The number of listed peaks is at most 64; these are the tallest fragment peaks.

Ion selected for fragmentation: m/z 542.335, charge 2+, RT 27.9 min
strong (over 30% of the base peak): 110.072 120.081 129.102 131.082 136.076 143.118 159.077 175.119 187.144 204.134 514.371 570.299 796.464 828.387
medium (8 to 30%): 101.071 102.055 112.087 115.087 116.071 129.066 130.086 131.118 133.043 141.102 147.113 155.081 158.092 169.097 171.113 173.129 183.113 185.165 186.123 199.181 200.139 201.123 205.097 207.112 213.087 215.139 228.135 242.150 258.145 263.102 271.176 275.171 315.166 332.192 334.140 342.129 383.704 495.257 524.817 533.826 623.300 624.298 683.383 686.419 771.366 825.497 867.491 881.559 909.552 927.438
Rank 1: LQRGDILLR
Conf.: near certain, 98%
Elemental formula: C47H86N16O13 | Calculated monoisotopic mass: 1082.6560 Da | Backbone bonds with an ion: 6 of 8 | Taxon: Mus musculus | Order not fixed by the main ion series: L1-Q2, G4-D5
Fragment assignments: 175.119 = y1; 514.371 = y4; 686.419 = y6; 242.150 = b2; 570.299 = b5; 683.383 = b6; 796.464 = b7; 909.552 = b8; 158.092 = y1-NH3; 271.176 = y2-NH3; 825.497 = y7-NH3; 881.559 = a8; 533.826 = parent-NH3^2+; 101.071 = Imm-Q; 112.087 = Imm-R-NH3

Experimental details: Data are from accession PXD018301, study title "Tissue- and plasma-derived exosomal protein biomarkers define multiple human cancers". Organisms in this study: Homo sapiens and Mus musculus. Sample details: strain: 4T1 (breast cancer cell line); material: exosomes from cell culture supernatant; extract: sequential ultracentrifugation, tryptic digest. Proteolytic enzyme: trypsin. MS/MS fragmentation: HCD.